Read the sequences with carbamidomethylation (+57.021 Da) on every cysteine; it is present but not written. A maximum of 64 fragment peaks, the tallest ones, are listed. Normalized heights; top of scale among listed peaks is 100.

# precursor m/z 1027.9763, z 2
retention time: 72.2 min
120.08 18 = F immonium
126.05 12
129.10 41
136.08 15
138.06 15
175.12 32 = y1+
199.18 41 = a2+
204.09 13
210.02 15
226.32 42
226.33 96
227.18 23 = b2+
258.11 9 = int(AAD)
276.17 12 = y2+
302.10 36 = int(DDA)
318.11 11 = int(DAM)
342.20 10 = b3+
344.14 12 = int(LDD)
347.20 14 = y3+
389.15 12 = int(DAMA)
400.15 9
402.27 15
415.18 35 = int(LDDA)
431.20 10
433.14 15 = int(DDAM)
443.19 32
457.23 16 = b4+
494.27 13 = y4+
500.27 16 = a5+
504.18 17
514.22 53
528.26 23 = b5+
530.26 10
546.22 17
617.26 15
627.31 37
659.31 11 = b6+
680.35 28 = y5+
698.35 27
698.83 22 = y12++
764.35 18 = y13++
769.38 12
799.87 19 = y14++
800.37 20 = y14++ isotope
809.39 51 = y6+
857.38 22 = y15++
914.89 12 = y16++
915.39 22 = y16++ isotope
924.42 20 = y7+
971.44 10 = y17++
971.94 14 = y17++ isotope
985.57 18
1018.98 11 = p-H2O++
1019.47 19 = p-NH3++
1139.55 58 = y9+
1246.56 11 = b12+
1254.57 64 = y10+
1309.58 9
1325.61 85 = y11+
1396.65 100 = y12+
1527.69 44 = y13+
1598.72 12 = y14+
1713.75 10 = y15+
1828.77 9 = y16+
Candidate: LLDDAMAADKSDEWFATR (prob. 99%)
Mods: none
Calculated mass: 2053.9415 Da
Mass error: -1.7 ppm
Neutral mass: 2053.938 Da

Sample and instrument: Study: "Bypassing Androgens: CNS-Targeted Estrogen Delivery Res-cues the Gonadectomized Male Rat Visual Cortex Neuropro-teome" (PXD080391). Species: Rattus norvegicus. Conditions of this sample: strain: Brown Norway; material: visual cortex. Cleaved with trypsin. Recorded on Orbitrap Exploris 480.